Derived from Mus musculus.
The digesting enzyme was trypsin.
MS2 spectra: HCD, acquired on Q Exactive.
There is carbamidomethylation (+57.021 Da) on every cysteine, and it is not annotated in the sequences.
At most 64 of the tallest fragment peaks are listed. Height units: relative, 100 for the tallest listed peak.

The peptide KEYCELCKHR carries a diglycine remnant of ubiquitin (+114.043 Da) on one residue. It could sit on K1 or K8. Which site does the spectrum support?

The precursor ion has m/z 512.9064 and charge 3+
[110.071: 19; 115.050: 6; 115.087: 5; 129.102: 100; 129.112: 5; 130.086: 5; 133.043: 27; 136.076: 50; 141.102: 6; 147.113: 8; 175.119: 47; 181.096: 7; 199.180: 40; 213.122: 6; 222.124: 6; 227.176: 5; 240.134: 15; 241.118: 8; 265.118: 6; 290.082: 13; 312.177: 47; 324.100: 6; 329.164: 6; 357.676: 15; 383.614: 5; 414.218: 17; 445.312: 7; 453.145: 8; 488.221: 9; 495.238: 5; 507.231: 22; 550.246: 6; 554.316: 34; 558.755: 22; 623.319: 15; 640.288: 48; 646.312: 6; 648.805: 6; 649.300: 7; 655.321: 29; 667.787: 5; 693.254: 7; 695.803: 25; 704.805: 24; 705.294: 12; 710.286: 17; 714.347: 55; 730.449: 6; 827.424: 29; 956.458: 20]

y3 at 554.316, y8^2+ at 640.288 and y4 at 714.347 can be matched with the modification on K8, but not with it on K1. The answer is K8, corresponding to KEYCELCK[GG]HR.

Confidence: 0.99
Fragment matches:
H immonium	110.071
R immonium	129.112
C(cam) immonium	133.043
Y immonium	136.076
y1	175.119
b2-H2O	240.134
b2-NH3	241.118
CE internal	290.082
y2	312.177
YC internal	324.100
y4^2+	357.676
y5^2+	414.218
EYC internal	453.145
prec-NH3^3+	507.231
y7-NH3^2+	550.246
y3	554.316
y7^2+	558.755
y8^2+	640.288
b5-NH3	693.254
y9-H2O^2+	695.803
y9^2+	704.805
b5	710.286
y4	714.347
y5	827.424